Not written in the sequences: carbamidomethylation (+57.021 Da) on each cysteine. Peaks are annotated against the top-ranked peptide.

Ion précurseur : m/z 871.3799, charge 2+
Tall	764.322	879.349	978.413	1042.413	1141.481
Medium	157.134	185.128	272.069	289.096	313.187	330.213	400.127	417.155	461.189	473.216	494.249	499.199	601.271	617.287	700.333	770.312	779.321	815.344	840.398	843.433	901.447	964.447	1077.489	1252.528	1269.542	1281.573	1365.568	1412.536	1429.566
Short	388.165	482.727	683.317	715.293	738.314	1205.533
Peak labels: 461.189 is y4; 617.287 is y5; 764.322 is y6; 879.349 is y7; 1042.413 is y8; 1141.481 is y9; 1269.542 is y10; 1429.566 is y11; 715.293 is y11++; 779.321 is y12++; 185.128 is b2; 313.187 is b3; 473.216 is b4; 601.271 is b5; 1281.573 is b10; 978.413 is y8-CH4SO; 1077.489 is y9-CH4SO; 1205.533 is y10-CH4SO; 1365.568 is y11-CH4SO; 1412.536 is y11-NH3; 770.312 is y12-H2O++; 683.317 is b6-NH3; 157.134 is a2; 289.096 is int QC; 388.165 is int CQV; 417.155 is int QCQ
Leading candidate: LAQCQVYDM(ox)RPETD, 0.99
Elemental formula: C71H112N20O27S2 | Calculated monoisotopic mass: 1740.7447 Da | Mass error: +0.3 ppm | Cleavages seen: 9 of 13 | Protein: Nuclear pore complex protein Nup205 (NUP205, Q92621) | Residues: 1582-1595 | Protein's organism: Homo sapiens

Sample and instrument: The sample analysed here came from Homo sapiens. Fragmentation technique: HCD.